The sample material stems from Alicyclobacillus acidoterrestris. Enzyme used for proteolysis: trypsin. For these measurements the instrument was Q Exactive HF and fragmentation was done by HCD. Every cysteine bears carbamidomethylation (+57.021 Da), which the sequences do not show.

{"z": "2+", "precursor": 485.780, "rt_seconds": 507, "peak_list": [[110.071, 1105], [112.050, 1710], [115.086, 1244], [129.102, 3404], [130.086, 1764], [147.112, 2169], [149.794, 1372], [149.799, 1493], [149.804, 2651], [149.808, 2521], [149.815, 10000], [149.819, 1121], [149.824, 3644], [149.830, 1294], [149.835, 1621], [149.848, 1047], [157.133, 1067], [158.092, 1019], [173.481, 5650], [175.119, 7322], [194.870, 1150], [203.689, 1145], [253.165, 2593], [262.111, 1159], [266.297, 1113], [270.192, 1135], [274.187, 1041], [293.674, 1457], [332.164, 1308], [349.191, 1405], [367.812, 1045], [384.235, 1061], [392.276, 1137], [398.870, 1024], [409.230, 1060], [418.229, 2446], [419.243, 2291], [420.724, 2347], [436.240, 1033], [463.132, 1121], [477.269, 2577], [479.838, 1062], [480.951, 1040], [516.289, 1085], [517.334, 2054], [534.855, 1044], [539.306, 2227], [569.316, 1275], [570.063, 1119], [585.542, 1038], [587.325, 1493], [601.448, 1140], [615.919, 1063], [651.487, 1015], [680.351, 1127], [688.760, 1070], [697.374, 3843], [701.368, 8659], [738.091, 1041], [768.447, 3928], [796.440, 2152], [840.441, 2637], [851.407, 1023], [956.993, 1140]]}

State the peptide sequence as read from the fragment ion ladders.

From precursor m/z 485.780 and charge 2+, the neutral mass comes to 969.545 Da.

y-ion series, C-terminus onward, starting at 19.018 (water plus a proton):
y1 175.119: +156.101 = R
y2 274.187: +99.068 = V
y4 516.289: +242.102 = a gap (could be N + Q, in either order)
y5 587.325: +71.036 = A
y6 701.368: +114.043 = N
Taking the last y ion from MH+ leaves 269.18 = a gap (could be L/I + R, in either order)

In the b series, reading runs from the N-terminus and begins at a proton (1.007):
b2 270.192: +269.185 = a gap (could be L/I + R, in either order)
b3 384.235: +114.043 = N
b5 569.316: +185.081 = a gap (could be A + N, or G + Q, in either order)
b6 697.374: +128.058 = Q
b7 796.440: +99.066 = V
Difference between MH+ less water and the last b ion: 156.10 = R

From b 569.316, y 516.289 and the neutral mass: 114.05 = N

Together the steps give [gap 269.185]NANQVR, with each open stretch written as its mass.

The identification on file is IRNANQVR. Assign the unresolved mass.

IR accounts for the 269.185 gap (calc. 269.185).
Its calculated mass is 969.547 Da, and the precursor gives 969.545.

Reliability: 99%
Labelled peaks: 175.119 = y1 | 274.187 = y2 | 516.289 = y4 | 587.325 = y5 | 701.368 = y6 | 270.192 = b2 | 384.235 = b3 | 569.316 = b5 | 697.374 = b6 | 349.191 = b6++ | 796.440 = b7 | 158.092 = y1-NH3 | 840.441 = y7-NH3 | 420.724 = y7-NH3++ | 253.165 = b2-NH3 | 680.351 = b6-NH3 | 768.447 = a7 | 477.269 = p-NH3++